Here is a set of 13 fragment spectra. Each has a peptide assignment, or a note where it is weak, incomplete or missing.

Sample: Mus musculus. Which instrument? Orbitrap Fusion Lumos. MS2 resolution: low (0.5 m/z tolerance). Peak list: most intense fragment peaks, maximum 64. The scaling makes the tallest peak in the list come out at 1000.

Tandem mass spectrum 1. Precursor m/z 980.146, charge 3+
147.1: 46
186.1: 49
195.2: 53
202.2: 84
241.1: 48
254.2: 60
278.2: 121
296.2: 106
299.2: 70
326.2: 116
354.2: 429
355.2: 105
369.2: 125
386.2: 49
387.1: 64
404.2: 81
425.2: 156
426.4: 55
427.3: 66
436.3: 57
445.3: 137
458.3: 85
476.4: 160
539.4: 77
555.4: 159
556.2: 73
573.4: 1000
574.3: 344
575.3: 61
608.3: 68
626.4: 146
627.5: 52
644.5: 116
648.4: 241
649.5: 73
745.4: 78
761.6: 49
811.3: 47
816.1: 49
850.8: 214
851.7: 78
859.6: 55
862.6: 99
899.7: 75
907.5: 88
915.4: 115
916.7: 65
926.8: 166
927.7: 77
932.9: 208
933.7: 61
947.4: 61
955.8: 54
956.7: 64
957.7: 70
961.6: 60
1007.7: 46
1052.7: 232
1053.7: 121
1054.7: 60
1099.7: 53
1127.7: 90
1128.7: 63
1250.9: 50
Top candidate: [Gln->pyro-Glu]-QELANSSDVTLPDRPLS[Phospho]PPLTAPPTMK (probable) or [Gln->pyro-Glu]-QELANSSDVT[Phospho]LPDRPLSPPLTAPPTMK (outside chance)
Chemical formula: C125H205N32O45PS
Backbone bonds with an ion: 13 of 26
Order taken from the database: Q1-E2, S7-L11, P12-S17, P18-L20, P24-T25
Fragment matches (top candidate): y1 147.1 | y2 278.2 | y4 476.4 | y5 573.4 | y6 644.5 | y7 745.4 | y10 1052.7 | y16(2+) 899.7 | y24(3+) 862.6 | b2 241.1 | b3 354.2 | b4 425.2 | b5 539.4 | b6 626.4 | y4-18 458.3 | y5-18 555.4 | y18-98(2+) 957.7 | b6-18 608.3 | b8-17 811.3 | a3 326.2 | y16-98(2+) or y15(2+) 850.8 | b3 isotope 355.2 | b4 isotope 426.4 | y5-18 isotope 556.2 | y5 isotope 574.3 | y10 isotope 1053.7

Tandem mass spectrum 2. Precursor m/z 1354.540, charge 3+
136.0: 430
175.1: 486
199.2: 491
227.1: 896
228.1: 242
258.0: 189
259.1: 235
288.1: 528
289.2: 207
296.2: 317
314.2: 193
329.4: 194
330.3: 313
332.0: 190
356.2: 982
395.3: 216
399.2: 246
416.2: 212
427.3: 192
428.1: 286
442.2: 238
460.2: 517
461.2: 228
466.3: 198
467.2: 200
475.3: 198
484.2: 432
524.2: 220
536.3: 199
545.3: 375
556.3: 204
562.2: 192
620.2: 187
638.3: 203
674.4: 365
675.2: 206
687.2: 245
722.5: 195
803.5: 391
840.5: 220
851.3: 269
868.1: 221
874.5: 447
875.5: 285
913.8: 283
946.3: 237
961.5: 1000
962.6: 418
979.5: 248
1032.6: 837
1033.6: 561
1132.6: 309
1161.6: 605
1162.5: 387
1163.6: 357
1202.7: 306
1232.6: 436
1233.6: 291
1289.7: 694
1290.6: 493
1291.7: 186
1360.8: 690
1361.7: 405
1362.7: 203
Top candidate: none found

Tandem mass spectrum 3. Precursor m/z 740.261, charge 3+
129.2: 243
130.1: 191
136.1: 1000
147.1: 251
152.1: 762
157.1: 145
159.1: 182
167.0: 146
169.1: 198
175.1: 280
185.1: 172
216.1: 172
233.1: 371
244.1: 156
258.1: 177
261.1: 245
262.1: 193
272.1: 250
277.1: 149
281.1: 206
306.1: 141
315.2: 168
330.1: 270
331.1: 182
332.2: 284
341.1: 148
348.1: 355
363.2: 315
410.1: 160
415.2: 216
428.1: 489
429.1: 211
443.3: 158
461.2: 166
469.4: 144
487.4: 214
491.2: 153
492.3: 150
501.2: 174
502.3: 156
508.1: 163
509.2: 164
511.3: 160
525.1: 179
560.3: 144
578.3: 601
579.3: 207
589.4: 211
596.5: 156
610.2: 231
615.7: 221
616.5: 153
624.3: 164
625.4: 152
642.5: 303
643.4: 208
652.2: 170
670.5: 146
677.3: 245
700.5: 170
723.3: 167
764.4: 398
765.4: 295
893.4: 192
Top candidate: M[Oxidation]LAES[Phospho]DDS[Phospho]GDEESVSQTDK (secure)
Chemical formula: C79H129N21O47P2S
Backbone bonds with an ion: 11 of 18
Order taken from the database: M1-L2, S5-E11
Fragment matches: y1 147.1 | y2 262.1 | y3 363.2 | y4 491.2 | y5 578.3 | y6 677.3 | y7 764.4 | y8 893.4 | b2 261.1 | b3 332.2 | b4 461.2 | y2-18 244.1 | b5-18 610.2 | a2 233.1 | y5 isotope 579.3

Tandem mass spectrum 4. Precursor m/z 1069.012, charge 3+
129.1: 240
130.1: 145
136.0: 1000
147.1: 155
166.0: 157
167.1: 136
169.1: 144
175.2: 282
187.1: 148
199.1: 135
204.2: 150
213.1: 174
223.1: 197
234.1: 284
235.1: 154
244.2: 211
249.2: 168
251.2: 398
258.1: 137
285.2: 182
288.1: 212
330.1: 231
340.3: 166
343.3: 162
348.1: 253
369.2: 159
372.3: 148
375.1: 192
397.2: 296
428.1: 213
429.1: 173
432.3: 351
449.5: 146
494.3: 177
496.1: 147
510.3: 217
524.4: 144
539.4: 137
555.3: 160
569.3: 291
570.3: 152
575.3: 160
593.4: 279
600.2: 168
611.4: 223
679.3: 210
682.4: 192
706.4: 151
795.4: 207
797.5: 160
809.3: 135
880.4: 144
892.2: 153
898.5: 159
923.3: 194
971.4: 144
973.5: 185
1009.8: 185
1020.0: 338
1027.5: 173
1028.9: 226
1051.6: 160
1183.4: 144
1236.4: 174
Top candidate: LHNENAEM[Oxidation]DS[Phospho]DS[Phospho]S[Phospho]S[Phospho]S[Phospho]GTETDLHGSLR (outside chance) or LHNENAEM[Oxidation]DS[Phospho]DSS[Phospho]S[Phospho]S[Phospho]GT[Phospho]ETDLHGSLR (outside chance) or LHNENAEM[Oxidation]DS[Phospho]DS[Phospho]S[Phospho]S[Phospho]SGT[Phospho]ETDLHGSLR (outside chance) or LHNENAEM[Oxidation]DS[Phospho]DS[Phospho]SS[Phospho]S[Phospho]GT[Phospho]ETDLHGSLR (outside chance)
Fragment matches (top candidate): y1 175.2 | y2 288.1 | y4 432.3 | y5 569.3 | y5(2+) 285.2 | y6 682.4 | y7 797.5 | y8 898.5 | y9 1027.5 | y11(2+) 593.4 | b2 251.2 | b4 494.3 | b6 679.3 | b6(2+) 340.3 | y8-18 880.4 | b3-17 348.1 | a2 223.1

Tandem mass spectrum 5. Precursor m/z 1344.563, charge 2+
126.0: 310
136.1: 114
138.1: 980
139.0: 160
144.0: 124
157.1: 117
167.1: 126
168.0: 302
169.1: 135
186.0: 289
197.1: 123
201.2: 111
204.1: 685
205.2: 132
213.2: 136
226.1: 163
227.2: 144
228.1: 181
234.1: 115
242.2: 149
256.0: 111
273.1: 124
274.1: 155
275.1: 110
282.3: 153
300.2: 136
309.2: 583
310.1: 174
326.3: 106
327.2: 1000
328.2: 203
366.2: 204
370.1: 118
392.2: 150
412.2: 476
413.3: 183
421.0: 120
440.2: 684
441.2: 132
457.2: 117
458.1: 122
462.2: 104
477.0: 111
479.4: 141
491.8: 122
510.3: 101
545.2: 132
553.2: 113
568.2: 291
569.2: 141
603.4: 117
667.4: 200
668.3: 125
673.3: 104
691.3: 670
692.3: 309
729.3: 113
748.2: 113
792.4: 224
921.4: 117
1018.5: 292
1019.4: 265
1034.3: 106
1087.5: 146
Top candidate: [Ammonia-loss]-QSQIQVFEDGADTTS[Phospho]PETPDSSASK (favoured) or [Ammonia-loss]-QSQIQVFEDGADTT[Phospho]SPETPDSSASK (outside chance) or [Ammonia-loss]-QSQIQVFEDGADT[Phospho]TSPETPDSSASK (outside chance)
Fragment matches (top candidate): y2 234.1 | y4 392.2 | y5 479.4 | y7 691.3 | y8 792.4 | y9 921.4 | y10 1018.5 | b3 327.2 | b4 440.2 | b5 568.2 | b6 667.4 | y5-17 462.2 | y7-18 673.3 | b3-18 309.2 | a4 412.2 | y11-98 or a10 1087.5 | b4 isotope 441.2 | b5 isotope 569.2 | y7 isotope 692.3

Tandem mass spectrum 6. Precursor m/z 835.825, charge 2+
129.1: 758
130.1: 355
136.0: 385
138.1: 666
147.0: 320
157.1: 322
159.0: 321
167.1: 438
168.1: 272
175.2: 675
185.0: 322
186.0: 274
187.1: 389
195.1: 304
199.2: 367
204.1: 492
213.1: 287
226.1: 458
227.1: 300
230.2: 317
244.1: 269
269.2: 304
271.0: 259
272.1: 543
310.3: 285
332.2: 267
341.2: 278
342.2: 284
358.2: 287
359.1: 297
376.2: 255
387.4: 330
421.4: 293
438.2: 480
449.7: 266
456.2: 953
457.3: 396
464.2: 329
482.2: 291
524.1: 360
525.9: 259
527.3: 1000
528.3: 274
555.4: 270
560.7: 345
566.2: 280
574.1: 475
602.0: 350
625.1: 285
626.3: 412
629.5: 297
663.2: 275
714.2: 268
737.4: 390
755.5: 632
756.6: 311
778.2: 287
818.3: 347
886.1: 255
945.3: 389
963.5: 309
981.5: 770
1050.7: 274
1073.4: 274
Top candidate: EMDM[Oxidation]S[Phospho]PEEVAPSPR (secure)
Chemical formula: C64H104N17O29PS2
Backbone bonds with an ion: 9 of 13
Order taken from the database: E1-D3, M4-S5, P6-E7
Fragment matches: y1 175.2 | y2 272.1 | y3 359.1 | y4 456.2 | y5 527.3 | y6 626.3 | y7 755.5 | y9 981.5 | b3 376.2 | y1-18 157.1 | y3-18 341.2 | y3-17 342.2 | y10-98 1050.7 | y10-98(2+) 525.9 | b3-18 358.2 | b7-98 818.3 | y4 isotope 457.3 | y5 isotope 528.3 | y7 isotope 756.6

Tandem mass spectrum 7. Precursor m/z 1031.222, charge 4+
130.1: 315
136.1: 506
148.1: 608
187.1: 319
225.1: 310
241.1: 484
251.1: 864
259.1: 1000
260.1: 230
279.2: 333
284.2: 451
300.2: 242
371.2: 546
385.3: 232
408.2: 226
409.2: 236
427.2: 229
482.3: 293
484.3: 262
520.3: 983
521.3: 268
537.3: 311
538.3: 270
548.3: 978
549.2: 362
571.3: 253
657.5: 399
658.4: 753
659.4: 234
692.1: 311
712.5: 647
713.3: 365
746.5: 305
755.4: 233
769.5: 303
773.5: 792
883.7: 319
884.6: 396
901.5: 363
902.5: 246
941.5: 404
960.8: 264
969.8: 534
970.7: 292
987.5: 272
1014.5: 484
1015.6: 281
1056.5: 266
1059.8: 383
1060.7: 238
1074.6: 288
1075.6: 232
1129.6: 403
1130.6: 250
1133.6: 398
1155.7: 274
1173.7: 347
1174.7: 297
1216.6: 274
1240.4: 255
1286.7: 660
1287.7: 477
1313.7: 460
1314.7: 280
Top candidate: [Gln->pyro-Glu]-QSPDHPTLGASVLHITENGPTEVDYS[Phospho]PSDIQDSSLSHK (favoured) or [Gln->pyro-Glu]-QSPDHPTLGASVLHIT[Phospho]ENGPTEVDYSPSDIQDSSLSHK (outside chance) or [Gln->pyro-Glu]-QSPDHPTLGASVLHITENGPT[Phospho]EVDYSPSDIQDSSLSHK (outside chance)
Fragment matches (top candidate): y2 284.2 | y3 371.2 | y4 484.3 | y5 571.3 | y6 658.4 | y7 773.5 | y8 901.5 | y9 1014.5 | y10 1129.6 | y11 1216.6 | y12 1313.7 | y12(2+) 657.5 | b5 548.3 | b7 746.5 | b10 987.5 | b11 1074.6 | b12 1173.7 | b13 1286.7 | b14(2+) 712.5 | b19(2+) 969.8 | b24(2+) 1240.4 | y7-18 755.4 | b3-17 279.2 | b11-18 1056.5 | b19-18(2+) 960.8 | b21-18(2+) 1059.8 | b12-18 or b32(3+) 1155.7 | imm(Y) 136.1 | b5 isotope 549.2 | y6 isotope 659.4 | y8 isotope 902.5 | y9 isotope 1015.6 | b11 isotope 1075.6 | y10 isotope 1130.6 | b12 isotope 1174.7 | b13 isotope 1287.7 | y12 isotope 1314.7

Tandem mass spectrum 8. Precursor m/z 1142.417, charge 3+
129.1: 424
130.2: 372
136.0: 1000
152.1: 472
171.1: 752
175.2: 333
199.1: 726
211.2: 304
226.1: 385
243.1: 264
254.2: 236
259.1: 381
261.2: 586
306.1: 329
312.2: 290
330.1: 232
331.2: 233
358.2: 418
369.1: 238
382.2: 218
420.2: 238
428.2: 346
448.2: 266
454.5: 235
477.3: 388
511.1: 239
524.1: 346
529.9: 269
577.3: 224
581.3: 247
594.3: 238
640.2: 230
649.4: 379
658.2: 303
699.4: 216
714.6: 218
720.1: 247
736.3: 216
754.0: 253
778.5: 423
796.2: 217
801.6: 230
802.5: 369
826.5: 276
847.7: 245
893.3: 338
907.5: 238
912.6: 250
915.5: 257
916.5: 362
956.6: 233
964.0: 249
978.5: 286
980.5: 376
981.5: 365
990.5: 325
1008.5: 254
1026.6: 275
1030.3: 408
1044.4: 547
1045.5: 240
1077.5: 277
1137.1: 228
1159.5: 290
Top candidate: none found

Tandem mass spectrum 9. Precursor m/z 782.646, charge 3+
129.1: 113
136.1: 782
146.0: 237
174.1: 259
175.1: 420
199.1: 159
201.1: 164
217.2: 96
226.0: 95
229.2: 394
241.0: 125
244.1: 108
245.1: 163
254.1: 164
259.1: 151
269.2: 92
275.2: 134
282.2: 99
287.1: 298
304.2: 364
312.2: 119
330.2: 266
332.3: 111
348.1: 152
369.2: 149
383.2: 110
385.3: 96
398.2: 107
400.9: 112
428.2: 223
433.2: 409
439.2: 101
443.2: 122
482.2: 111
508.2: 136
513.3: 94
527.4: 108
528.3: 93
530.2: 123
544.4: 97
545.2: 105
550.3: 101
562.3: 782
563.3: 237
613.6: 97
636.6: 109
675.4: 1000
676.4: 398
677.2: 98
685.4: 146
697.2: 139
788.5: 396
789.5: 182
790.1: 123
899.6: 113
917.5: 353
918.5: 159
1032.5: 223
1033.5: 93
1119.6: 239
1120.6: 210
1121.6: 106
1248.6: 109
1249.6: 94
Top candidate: [Acetyl]-MLDPS[Phospho]SSEEESDEILEEER (uncertain) or [Acetyl]-MLDPSS[Phospho]SEEESDEILEEER (outside chance) or [Acetyl]-MLDPSSS[Phospho]EEESDEILEEER (outside chance)
Fragment matches (top candidate): y1 175.1 | y2 304.2 | y3 433.2 | y3(2+) 217.2 | y4 562.3 | y5 675.4 | y6 788.5 | y7 917.5 | y8 1032.5 | y9 1119.6 | y10 1248.6 | b1 174.1 | b2 287.1 | y4-17 545.2 | b2-18 269.2 | a1 146.0 | a2 259.1 | y4 isotope 563.3 | y5 isotope 676.4 | y6 isotope 789.5 | y7 isotope 918.5 | y8 isotope 1033.5 | y9 isotope 1120.6 | y10 isotope 1249.6

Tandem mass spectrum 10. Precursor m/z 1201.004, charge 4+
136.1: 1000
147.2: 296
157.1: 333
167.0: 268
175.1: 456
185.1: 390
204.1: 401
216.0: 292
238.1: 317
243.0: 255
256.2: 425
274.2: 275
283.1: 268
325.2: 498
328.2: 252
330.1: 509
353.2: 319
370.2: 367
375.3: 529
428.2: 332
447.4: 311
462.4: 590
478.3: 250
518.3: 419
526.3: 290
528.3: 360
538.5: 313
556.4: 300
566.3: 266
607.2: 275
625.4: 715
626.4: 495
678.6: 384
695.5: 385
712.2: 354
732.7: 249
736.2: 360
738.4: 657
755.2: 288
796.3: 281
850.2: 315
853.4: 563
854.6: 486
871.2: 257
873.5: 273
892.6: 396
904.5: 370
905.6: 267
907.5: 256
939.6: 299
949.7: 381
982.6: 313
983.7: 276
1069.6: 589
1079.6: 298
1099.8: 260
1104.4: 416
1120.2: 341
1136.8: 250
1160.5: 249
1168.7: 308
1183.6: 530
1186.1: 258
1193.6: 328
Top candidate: not identified

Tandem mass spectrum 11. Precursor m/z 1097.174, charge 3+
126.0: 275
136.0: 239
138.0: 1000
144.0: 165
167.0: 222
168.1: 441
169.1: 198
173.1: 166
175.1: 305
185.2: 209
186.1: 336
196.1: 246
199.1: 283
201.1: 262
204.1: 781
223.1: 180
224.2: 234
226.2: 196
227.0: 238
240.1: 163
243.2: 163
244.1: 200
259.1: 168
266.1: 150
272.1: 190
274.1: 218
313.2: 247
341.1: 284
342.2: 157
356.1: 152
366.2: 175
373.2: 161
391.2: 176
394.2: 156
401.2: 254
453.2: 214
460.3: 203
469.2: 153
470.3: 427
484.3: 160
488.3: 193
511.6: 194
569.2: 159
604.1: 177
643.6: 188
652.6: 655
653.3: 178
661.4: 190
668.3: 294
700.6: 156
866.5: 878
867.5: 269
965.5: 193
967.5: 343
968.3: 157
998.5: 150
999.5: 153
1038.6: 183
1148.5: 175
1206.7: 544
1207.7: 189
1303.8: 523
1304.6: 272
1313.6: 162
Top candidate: unidentified

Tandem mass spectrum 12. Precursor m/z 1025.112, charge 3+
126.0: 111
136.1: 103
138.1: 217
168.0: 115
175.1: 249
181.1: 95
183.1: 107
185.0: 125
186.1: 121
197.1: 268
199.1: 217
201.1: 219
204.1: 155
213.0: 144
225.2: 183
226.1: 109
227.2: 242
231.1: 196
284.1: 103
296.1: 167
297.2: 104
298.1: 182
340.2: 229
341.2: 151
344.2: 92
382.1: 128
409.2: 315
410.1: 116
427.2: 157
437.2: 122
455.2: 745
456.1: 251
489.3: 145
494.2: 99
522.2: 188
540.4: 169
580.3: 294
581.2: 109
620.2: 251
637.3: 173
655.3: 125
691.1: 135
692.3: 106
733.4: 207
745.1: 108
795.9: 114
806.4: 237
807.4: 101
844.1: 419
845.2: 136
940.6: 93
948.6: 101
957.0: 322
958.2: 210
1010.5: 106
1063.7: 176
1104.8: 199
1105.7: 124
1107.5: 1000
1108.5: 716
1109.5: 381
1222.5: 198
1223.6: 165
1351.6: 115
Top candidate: [Dehydrated]-ELDDISLT[Phospho]PDPEPTHEDPNYLMANER (probable)
Chemical formula: C128H194N33O51PS
Backbone bonds with an ion: 14 of 25
Order taken from the database: E1-L2, I5-S6, L7-D10, P11-E12, P13-H15, N19-Y20, A23-E25
Fragment matches: y1 175.1 | y4 489.3 | y5 620.2 | y6 733.4 | y8 1010.5 | y9 1107.5 | y10 1222.5 | y11 1351.6 | y14(2+) 844.1 | y16(2+) 957.0 | b2 225.2 | b3 340.2 | b4 455.2 | b6 655.3 | b4-18 437.2 | b6-18 637.3 | a2 197.1 | a4 427.2 | imm(Y) 136.1 | b4 isotope 456.1 | y9 isotope 1108.5 | y10 isotope 1223.6

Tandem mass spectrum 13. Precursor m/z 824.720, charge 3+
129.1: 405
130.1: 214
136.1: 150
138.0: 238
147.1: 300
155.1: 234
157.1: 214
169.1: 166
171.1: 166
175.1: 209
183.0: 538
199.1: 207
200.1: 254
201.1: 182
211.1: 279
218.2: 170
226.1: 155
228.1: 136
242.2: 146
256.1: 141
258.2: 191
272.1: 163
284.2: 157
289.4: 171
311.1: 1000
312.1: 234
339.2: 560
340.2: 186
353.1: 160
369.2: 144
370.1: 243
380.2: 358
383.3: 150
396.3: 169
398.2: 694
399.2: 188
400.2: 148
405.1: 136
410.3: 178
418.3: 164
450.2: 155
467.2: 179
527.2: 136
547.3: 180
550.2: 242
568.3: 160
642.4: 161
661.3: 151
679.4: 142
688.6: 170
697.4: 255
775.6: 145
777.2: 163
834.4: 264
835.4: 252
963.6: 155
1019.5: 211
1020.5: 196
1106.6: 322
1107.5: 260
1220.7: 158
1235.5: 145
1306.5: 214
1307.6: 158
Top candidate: [Gln->pyro-Glu]-QAQSSTEIPLQAESGQGTEEEAAK (secure)
Chemical formula: C101H162N28O44
Backbone bonds with an ion: 12 of 23
Order taken from the database: Q1-A2, S5-Q11, G15-Q16, G17-E19, E21-A22
Fragment matches: y1 147.1 | y2 218.2 | y4 418.3 | y5 547.3 | y8 834.4 | y10 1019.5 | y11 1106.6 | y12 1235.5 | y13 1306.5 | b2 183.0 | b3 311.1 | b4 398.2 | b19(2+) 963.6 | y1-18 129.1 | y2-18 200.1 | y3-17 272.1 | b4-18 380.2 | b5-18 467.2 | b6-18 568.3 | a2 155.1 | a4 370.1 | b4 isotope 399.2 | y11 isotope 1107.5 | y13 isotope 1307.6